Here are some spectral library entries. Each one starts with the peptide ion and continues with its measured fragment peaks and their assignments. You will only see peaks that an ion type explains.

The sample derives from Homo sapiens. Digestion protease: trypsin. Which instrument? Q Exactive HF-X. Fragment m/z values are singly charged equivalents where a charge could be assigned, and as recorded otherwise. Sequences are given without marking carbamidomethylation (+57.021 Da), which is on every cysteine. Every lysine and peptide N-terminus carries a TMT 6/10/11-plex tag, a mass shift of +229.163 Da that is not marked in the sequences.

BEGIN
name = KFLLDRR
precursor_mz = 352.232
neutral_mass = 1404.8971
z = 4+
No.;m/z (Th);Int.;ion
1;112.09;21;Imm-R-NH3
2;120.08;90;Imm-F
3;158.09;10;y1-NH3
4;166.11;80;y2²⁺
5;175.12;87;y1
6;230.17;100;whole tag
7;314.19;26;y2-NH3
8;331.22;13;y2
9;367.75;26;b2²⁺
10;424.29;12;b3²⁺
11;429.22;21;y3-NH3
12;542.30;17;y4-NH3
13;559.43;27;a1
14;587.43;40;b1
15;706.50;54;a2
END
Match probability: 99%

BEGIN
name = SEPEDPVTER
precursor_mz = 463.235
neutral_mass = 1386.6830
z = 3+
No.;m/z (Th);Int.;ion
1;102.06;9;Imm-E
2;112.09;4;Imm-R-NH3
3;158.09;5;y1-NH3
4;169.13;20;int(PV-CO)
5;175.12;39;y1
6;185.09;4;int(DP-CO)
7;197.13;6;int(PV)
8;199.11;3;int(EP-CO)
9;203.10;3;int(TE-CO)
10;213.09;3;int(DP)
11;227.10;6;int(EP)
12;230.17;65;whole tag
13;231.10;7;int(TE)
14;287.14;3;y2-NH3
15;289.21;6;a1
16;298.18;2;int(PVT)
17;304.16;5;y2
18;317.20;20;b1
19;342.13;9;int(PED)
20;388.18;7;y3-NH3
21;405.21;43;y3
22;418.25;23;a2
23;428.24;6;b2-H2O
24;446.25;100;b2
25;504.28;33;y4
26;543.30;10;b3
27;584.30;3;y5-NH3
28;601.33;64;y5
29;644.35;9;a4
30;654.33;2;b4-H2O
31;672.34;12;b4
32;787.37;9;b5
END
Match probability: 99%

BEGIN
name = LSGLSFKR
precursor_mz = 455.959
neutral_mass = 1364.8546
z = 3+
No.;m/z (Th);Int.;ion
1;112.09;5;Imm-R-NH3
2;120.08;47;Imm-F
3;158.09;5;y1-NH3
4;175.12;32;y1
5;230.17;100;whole tag
6;315.26;10;a1
7;430.29;7;b2
8;487.31;26;b3
9;515.35;7;y2-NH3
10;572.40;5;a4
11;600.39;11;b4
12;662.42;5;y3-NH3
13;687.43;10;b5
14;749.45;6;y4-NH3
15;1023.62;17;y7
16;1365.86;85;p
END
Match probability: 99%